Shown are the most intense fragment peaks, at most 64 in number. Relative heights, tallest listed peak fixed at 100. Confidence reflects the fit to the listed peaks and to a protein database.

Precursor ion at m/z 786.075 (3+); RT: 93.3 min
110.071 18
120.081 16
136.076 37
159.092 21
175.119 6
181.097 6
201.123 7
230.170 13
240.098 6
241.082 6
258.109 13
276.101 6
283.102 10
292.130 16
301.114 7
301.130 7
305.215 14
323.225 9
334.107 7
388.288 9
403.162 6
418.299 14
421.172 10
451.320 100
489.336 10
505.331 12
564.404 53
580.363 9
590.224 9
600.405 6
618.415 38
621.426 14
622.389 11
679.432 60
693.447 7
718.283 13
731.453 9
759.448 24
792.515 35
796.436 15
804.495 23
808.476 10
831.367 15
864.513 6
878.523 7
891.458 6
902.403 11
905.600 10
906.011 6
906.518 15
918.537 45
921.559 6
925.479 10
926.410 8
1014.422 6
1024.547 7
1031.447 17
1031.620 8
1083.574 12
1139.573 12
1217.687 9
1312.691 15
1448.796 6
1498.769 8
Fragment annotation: 451.320 y1 | 564.404 y2 | 679.432 y3 | 792.515 y4 | 905.600 y5 | 334.107 b3 | 590.224 b5 | 718.283 b6 | 831.367 b7 | 902.403 b8 | 1031.447 b9 | 1014.422 b9-NH3 | 403.162 int(EYQ-H2O) | 421.172 int(EYQ) | 136.076 Y immonium | 305.215 whole tag
Peptide candidates:
1. DAM[Oxidation]QQQLAEYQELLDIK[TMTpro]: 99%
Species: Rattus norvegicus | Neutral mass: 2355.203 Da

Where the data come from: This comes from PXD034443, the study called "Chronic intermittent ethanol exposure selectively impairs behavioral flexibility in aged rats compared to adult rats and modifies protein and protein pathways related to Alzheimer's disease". The biological source of the sample is Rattus norvegicus. Sample details: material: hippocampus; time: young adult (8 weeks old at start); tmt mix: ethanol gavage and water gavage rats; fraction: 12. Enzyme: trypsin. MS used: Q Exactive HF.